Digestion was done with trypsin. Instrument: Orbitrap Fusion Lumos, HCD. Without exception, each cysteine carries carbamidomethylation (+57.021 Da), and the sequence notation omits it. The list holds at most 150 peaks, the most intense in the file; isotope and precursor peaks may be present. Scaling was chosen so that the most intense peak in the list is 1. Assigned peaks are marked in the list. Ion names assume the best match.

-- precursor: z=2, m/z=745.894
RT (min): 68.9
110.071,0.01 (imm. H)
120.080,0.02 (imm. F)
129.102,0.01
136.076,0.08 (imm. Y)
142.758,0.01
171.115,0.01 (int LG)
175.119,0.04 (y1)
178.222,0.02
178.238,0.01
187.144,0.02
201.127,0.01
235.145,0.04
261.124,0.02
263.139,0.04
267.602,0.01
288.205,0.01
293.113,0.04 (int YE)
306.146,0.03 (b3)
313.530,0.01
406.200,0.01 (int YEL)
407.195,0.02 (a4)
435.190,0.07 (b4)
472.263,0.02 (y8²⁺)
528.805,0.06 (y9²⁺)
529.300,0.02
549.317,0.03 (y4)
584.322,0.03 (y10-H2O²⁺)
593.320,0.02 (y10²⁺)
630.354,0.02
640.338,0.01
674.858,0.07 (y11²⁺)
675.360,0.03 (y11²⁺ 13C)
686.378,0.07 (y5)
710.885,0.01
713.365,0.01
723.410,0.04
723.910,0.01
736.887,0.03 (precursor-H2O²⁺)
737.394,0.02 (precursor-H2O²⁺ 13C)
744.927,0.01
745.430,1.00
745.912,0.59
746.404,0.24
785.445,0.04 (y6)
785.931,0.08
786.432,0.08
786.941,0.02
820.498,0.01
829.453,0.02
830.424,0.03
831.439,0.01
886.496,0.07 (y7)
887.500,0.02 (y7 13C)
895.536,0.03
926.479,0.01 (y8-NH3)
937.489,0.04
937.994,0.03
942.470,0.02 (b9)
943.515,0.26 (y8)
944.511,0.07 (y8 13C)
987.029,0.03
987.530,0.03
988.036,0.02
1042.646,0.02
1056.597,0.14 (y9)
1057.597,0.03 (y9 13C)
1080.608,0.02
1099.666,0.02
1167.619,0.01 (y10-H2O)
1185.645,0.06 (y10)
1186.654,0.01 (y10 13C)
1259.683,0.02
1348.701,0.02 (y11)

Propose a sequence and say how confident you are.
AAYELGTVHNLFR
Est. probability: 0.99

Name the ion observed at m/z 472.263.
m/z 472.263 is assigned as y8²⁺, that is, the last 8 residues (GTVHNLFR), charge 2+.